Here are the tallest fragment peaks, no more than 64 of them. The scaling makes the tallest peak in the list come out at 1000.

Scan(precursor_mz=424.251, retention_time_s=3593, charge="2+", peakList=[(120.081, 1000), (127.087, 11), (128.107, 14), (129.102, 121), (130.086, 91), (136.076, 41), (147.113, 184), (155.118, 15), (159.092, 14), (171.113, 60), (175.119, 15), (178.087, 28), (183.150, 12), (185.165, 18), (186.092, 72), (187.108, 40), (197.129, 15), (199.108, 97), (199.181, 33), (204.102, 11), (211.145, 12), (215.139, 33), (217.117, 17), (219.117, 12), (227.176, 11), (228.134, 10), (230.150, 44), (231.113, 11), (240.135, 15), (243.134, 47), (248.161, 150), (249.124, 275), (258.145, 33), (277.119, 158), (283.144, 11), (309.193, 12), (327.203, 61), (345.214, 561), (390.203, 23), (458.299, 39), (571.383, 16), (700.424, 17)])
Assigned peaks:
- 120.081: immonium F
- 129.102: y1-H2O
- 130.086: y1-NH3
- 147.113: y1
- 171.113: internal PT-CO
- 183.150: internal IP-CO
- 199.108: internal PT
- 199.181: internal LI-CO
- 211.145: internal IP
- 215.139: internal EL-CO
- 227.176: internal LI
- 230.150: y2-H2O
- 243.134: internal EL
- 248.161: y2
- 249.124: a2
- 277.119: b2
- 327.203: y3-H2O
- 345.214: y3
- 390.203: b3
- 458.299: y4
- 571.383: y5
- 700.424: y6
Match: FELIPTK (prob. 0.99)
Mods: none; Formula: C41H66N8O11; Monoisotopic mass: 846.4851 Da; Bonds covered: 6 of 6; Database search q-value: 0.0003; Protein: Peptidase T (pepT, Q73P74); Species: Treponema denticola; Order taken from the database: none

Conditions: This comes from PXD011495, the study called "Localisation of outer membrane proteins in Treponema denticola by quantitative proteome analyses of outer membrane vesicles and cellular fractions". Sample: Treponema denticola ATCC 35405. Conditions of this sample: strain: ATCC 35405. The protease here was trypsin. Fragment spectra were generated by HCD and measured on Q Exactive.